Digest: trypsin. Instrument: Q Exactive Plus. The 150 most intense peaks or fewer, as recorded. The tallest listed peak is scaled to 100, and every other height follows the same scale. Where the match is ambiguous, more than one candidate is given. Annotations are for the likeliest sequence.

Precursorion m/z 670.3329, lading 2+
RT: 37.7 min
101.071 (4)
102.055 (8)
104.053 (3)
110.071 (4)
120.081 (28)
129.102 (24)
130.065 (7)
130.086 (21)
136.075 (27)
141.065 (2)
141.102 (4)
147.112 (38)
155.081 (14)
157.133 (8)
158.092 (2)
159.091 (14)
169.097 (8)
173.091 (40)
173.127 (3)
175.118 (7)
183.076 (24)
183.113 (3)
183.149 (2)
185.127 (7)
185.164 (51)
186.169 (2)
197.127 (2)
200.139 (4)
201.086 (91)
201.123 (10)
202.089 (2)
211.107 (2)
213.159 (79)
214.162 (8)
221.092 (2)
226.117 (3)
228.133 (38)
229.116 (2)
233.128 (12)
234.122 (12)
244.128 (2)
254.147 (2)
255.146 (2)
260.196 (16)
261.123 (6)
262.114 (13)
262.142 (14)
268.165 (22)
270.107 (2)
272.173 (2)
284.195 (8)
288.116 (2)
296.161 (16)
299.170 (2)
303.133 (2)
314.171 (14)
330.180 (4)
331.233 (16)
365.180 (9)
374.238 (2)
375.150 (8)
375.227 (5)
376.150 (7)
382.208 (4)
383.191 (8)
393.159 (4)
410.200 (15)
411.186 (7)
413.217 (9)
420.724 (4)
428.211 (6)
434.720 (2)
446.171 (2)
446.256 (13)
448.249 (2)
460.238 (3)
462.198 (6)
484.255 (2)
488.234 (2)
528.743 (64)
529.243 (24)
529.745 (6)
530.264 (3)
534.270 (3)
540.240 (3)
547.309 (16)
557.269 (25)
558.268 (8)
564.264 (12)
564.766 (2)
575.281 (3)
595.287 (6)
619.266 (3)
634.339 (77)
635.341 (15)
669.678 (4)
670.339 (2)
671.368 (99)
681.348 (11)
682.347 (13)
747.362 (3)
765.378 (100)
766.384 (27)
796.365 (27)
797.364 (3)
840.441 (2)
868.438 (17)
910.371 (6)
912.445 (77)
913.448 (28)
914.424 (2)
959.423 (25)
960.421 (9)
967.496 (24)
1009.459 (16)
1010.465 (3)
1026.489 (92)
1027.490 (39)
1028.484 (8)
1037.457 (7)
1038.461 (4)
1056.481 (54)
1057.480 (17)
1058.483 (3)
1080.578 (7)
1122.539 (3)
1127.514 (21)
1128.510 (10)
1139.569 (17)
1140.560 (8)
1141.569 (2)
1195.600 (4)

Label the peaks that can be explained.
a1 at 102.055, immonium M at 104.053, immonium F at 120.081, y1-H2O at 129.102, y1-NH3 at 130.086, y1 at 147.112, internal-AI-CO at 157.133, a2 at 173.091, b2-H2O at 183.076, internal-AI at 185.127, internal-IN-CO at 200.139, b2 at 201.086, b2+i at 202.089, internal-IN at 228.133, y2 at 260.196, internal-TDA-H2O at 270.107, internal-TDA at 288.116, b3-H2O at 296.161, internal-AIN at 299.170, b3 at 314.171, y3 at 331.233, internal-STDA at 375.150, y7^2 at 383.191, internal-NFM at 393.159, b4-H2O at 410.200, b4-NH3 at 411.186, b4 at 428.211, y4 at 446.256, y5 at 547.309, b5-H2O at 557.269, b5-H2O+i at 558.268, b5 at 575.281, y6 at 634.339, y6+i at 635.341, y7-H2O at 747.362, y7 at 765.378, y7+i at 766.384, y8 at 912.445, y8+i at 913.448, y9-NH3 at 1009.459, y9-NH3+i at 1010.465, y9 at 1026.489, y9+i at 1027.490, y9+2i at 1028.484, y10-NH3 at 1122.539, y10 at 1139.569

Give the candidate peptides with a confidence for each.
EAINFMSTDALK
Posterior probability: 99%
Could also be: n/a

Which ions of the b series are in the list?
b2, b3, b4 and b5.

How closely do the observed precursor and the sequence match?
Theoretical m/z = 670.3318, thus error = +1.7 ppm.